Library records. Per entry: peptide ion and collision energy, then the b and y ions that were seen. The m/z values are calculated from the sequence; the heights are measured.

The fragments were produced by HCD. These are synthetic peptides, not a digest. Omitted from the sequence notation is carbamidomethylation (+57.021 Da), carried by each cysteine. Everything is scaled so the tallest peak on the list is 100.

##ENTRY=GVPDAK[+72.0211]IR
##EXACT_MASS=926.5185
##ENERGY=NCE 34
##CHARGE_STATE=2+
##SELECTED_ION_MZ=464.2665
Product m/z,I,label
157.097,6,b2
175.119,13,y1
288.203,8,y2
377.211,4,b7(2+)
386.222,79,y6(2+)
488.319,10,y3
559.356,68,y4
674.383,100,y5
753.414,2,b7
771.436,52,y6

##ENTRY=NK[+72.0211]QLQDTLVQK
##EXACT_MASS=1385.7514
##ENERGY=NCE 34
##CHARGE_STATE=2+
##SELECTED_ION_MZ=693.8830
Product m/z,I,label
147.113,90,y1
275.171,10,y2
315.166,22,b2
487.324,5,y4
556.309,12,b4
588.372,19,y5
703.398,16,y6
831.457,100,y7
944.541,37,y8
1112.595,21,b9

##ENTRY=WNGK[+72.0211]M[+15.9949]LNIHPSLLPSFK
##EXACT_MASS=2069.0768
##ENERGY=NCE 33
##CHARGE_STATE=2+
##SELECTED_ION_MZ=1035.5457
Product m/z,I,label
147.113,26,y1
294.181,37,y2
301.130,74,b2
381.213,13,y3
478.266,100,y4
591.350,15,y5
888.519,31,y8

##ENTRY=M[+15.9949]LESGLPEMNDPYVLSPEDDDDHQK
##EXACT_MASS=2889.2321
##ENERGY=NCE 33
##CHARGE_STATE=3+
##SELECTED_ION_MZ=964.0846
Product m/z,I,label
147.113,29,y1
261.127,60,b2
390.169,20,b3
412.230,43,y3
527.257,15,y4
534.223,17,b5
549.720,12,y9(2+)
593.236,13,y10(2+)
647.307,33,b6
872.338,14,y7
1004.443,31,b9
1098.433,100,y9
1185.465,75,y10
1233.513,15,b11
1298.550,49,y11
1397.618,22,y12
1657.734,18,y14

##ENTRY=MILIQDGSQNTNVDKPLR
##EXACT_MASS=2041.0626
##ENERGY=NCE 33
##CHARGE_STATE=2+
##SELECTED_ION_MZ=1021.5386
Product m/z,I,label
175.119,23,y1
245.132,100,b2
358.216,70,b3
385.256,49,y3
471.300,9,b4
513.351,78,y4
628.378,16,y5
664.849,3,y12(2+)
722.363,4,y13(2+)
727.446,5,y6
786.392,9,y14(2+)
841.489,10,y7
842.934,7,y15(2+)
899.476,6,y16(2+)
942.537,12,y8
1056.580,23,y9
1184.638,12,y10
1271.670,8,y11
1328.692,41,y12
1443.719,31,y13
1571.777,34,y14
1684.861,9,y15

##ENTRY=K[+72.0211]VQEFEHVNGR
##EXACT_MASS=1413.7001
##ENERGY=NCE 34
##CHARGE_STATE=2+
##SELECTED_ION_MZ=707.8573
Product m/z,I,label
175.119,17,y1
232.140,15,y2
300.192,34,b2
346.183,37,y3
428.250,19,b3
445.252,25,y4
494.236,3,y8(2+)
557.293,6,b4
558.265,15,y9(2+)
582.311,52,y5
607.799,7,y10(2+)
704.361,3,b5
711.353,29,y6
858.422,47,y7
970.463,13,b7
987.464,44,y8
1115.523,100,y9
1214.591,18,y10

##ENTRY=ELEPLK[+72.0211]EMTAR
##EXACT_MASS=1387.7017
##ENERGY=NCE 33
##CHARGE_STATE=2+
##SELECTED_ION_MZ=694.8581
Product m/z,I,label
175.119,16,y1
243.134,18,b2
246.156,3,y2
347.204,6,y3
372.177,2,b3
404.205,3,y6(2+)
460.747,5,y7(2+)
478.244,13,y4
509.273,53,y8(2+)
607.287,33,y5
807.403,39,y6
920.487,21,y7
1017.540,100,y8
1146.582,14,y9

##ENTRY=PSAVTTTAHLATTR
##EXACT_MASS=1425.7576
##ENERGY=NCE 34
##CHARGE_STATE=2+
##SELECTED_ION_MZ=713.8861
Product m/z,I,label
175.119,26,y1
185.092,18,b2
256.129,49,b3
355.198,16,b4
377.214,7,y3
448.251,14,y4
456.245,5,b5
536.791,11,y10(2+)
561.336,14,y5
586.325,4,y11(2+)
621.844,8,y12(2+)
665.360,6,y13(2+)
698.394,26,y6
769.432,23,y7
870.479,29,y8
971.527,47,y9
1072.575,100,y10
1171.643,27,y11
1242.680,16,y12
1329.712,15,y13

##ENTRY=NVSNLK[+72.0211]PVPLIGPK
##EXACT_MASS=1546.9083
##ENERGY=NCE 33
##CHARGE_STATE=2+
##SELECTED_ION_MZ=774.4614
Product m/z,I,label
147.113,3,y1
214.119,23,b2
244.166,4,y2
301.151,4,b3
301.187,14,y3
414.271,8,y4
415.194,5,b4
510.826,3,y9(2+)
527.355,1,y5
528.278,13,b5
624.408,45,y6
723.476,3,y7
728.394,4,b6
820.529,100,y8
924.515,1,b8
1020.645,29,y9
1133.729,7,y10
1247.772,5,y11
1334.804,8,y12

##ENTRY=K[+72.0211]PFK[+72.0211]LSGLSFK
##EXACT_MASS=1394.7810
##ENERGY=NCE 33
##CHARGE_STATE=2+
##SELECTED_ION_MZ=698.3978
Product m/z,I,label
147.113,73,y1
294.181,44,y2
298.176,25,b2
381.213,43,y3
445.245,100,b3
551.319,17,y5
598.340,17,y10(2+)
638.351,44,y6
645.361,24,b4
751.435,51,y7
758.445,10,b5
902.498,8,b7
951.551,31,y8
1098.619,34,y9
1195.672,11,y10

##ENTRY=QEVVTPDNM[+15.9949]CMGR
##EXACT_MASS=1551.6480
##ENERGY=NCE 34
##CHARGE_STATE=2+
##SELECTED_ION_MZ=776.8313
Product m/z,I,label
175.119,53,y1
232.140,10,y2
258.108,100,b2
357.177,82,b3
456.245,12,b4